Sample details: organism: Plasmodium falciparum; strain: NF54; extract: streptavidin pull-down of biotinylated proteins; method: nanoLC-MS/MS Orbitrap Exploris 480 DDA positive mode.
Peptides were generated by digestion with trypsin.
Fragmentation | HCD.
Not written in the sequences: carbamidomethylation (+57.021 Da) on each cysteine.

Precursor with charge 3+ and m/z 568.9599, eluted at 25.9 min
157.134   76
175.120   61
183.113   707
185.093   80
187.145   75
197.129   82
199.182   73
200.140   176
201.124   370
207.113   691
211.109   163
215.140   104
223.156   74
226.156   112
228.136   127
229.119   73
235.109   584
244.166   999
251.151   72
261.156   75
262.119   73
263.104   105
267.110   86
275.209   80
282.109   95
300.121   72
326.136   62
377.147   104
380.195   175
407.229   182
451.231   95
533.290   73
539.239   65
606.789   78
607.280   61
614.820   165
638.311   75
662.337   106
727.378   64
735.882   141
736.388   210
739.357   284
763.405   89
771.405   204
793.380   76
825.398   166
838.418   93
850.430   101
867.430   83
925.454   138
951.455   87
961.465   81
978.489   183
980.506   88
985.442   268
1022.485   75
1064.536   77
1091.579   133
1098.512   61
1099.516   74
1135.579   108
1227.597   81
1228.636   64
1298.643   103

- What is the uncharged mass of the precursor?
  1703.858 Da. Working: subtract the proton mass 1.00728 from the m/z, then multiply by 3.

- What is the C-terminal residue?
  Lysine [K].

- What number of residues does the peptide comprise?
  Number of residues: 14.

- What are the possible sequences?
  YALEHIQNSELYPK (99%)

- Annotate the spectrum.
  207.113 a2
223.156 internal HI-CO
226.156 y2-H2O
235.109 b2
244.166 y2
251.151 internal HI
267.110 internal EH
380.195 internal LEH
407.229 y3
451.231 internal ALEH
614.820 y10 2+
727.378 b6
735.882 y12 2+
736.388 y6
771.405 y13 2+
838.418 b7-NH3
850.430 y7
961.465 y8-NH3
978.489 y8
1091.579 y9
1228.636 y10
1298.643 b11